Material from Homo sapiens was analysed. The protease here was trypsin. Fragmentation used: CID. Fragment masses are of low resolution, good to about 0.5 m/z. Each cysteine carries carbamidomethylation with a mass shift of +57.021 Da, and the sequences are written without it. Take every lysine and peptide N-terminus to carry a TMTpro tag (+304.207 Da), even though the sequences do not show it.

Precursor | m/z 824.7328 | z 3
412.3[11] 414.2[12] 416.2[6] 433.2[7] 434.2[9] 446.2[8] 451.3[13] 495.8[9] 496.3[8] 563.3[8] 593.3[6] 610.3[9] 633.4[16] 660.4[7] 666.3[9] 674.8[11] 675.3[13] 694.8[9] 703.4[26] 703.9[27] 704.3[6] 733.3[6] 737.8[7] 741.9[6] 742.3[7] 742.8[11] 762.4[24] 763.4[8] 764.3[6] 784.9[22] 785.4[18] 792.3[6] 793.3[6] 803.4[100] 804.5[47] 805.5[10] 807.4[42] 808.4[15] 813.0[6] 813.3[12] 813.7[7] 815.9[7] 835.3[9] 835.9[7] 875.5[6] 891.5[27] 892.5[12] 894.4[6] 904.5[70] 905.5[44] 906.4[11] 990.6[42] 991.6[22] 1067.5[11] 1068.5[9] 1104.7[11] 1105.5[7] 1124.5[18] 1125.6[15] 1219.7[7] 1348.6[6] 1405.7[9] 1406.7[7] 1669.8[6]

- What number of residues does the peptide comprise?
  20 residues in total.

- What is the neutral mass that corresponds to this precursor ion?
  2471.177 Da, which is the difference m/z − 1.00728 multiplied by 3.

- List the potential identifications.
  GASLEEVNDEGYTPLM(ox)EAAR (prob. 99%)

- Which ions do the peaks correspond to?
  433.2 b2, 446.2 y4, 495.8 b7(2+), 593.3 y5, 610.3 b9(2+), 633.4 b4, 666.3 b10-H2O(2+) or b10-NH3(2+), 675.3 b10(2+), 703.4 b11(2+), 741.9 y13(2+), 762.4 b5, 763.4 b5 M+1, 784.9 b12(2+), 803.4 y7, 804.5 y7 M+1, 835.3 b13(2+), 891.5 b6, 892.5 b6 M+1, 904.5 y8, 905.5 y8 M+1, 990.6 b7, 991.6 b7 M+1, 1067.5 y9, 1068.5 y9 M+1, 1104.7 b8, 1105.5 b8 M+1, 1124.5 y10, 1125.6 y10 M+1, 1219.7 b9, 1348.6 b10, 1405.7 b11, 1406.7 b11 M+1, 1669.8 b13

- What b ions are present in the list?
  b2, b4, b5, b6, b7, b8, b9, b10, b11, b12 and b13.

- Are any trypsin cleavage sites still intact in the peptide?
  None.

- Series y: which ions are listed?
  y4, y5, y7, y8, y9, y10 and y13.